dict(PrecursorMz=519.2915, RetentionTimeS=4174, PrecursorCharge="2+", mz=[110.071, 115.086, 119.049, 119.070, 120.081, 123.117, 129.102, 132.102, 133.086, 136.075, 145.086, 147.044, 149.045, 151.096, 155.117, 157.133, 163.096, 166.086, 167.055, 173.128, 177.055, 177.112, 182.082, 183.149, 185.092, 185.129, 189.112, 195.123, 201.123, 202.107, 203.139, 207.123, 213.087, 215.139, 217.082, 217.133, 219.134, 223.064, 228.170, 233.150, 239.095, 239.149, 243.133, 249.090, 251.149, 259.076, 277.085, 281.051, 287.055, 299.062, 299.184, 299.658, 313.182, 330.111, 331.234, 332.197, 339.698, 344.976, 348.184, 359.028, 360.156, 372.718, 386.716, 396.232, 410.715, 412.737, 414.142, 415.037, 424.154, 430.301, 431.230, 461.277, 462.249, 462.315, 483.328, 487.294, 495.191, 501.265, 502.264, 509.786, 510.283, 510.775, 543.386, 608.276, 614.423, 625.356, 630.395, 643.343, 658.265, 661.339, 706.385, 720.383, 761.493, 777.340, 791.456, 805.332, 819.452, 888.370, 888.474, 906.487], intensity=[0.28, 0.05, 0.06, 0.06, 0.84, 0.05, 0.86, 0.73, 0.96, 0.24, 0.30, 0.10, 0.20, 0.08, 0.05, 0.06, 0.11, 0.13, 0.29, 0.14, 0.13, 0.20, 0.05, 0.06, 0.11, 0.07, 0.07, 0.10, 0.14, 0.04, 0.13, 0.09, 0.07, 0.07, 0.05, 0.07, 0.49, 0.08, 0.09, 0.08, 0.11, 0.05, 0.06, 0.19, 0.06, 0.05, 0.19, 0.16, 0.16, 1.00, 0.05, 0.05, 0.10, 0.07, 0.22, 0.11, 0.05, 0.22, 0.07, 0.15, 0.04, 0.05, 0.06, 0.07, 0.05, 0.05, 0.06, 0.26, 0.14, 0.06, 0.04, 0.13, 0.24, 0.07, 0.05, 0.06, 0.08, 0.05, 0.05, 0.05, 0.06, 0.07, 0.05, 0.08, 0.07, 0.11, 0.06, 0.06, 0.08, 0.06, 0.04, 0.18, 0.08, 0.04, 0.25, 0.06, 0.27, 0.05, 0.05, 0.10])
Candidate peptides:
#1 M(ox)EFALVKAL: 90%
Modifications: oxidation on M1
Explained intensity: 24%
Cleavages seen: 7 of 8
Source protein: Necdin (NDN, Q99608)
Position in protein: 163-171
Taxon: Homo sapiens
Measured neutral mass: 1036.568 Da
Residues the ladder does not order: M1-E2
Peak assignments: 132.10: y1, 203.14: y2, 331.23: y3, 430.30: y4, 543.39: y5, 614.42: y6, 761.49: y7, 277.09: b2, 424.15: b3, 495.19: b4, 608.28: b5, 185.13: y2-18, 213.09: b2-64, 259.08: b2-18, 360.16: b3-64, 643.34: b6-64, 888.47: b8-18, 249.09: a2, 510.28: parent-18^2, 510.78: parent-17^2, 332.20: int(FAL), 120.08: imm F

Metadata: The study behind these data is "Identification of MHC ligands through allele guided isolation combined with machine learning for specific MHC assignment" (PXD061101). Sample source (organism): Homo sapiens. Sample details: strain: LP-1; material: cell line MHC class I immunopeptides; extract: 35% acetonitrile C18 elution. Protease treatment was omitted before the peptides were measured. Acquisition: HCD on Q Exactive.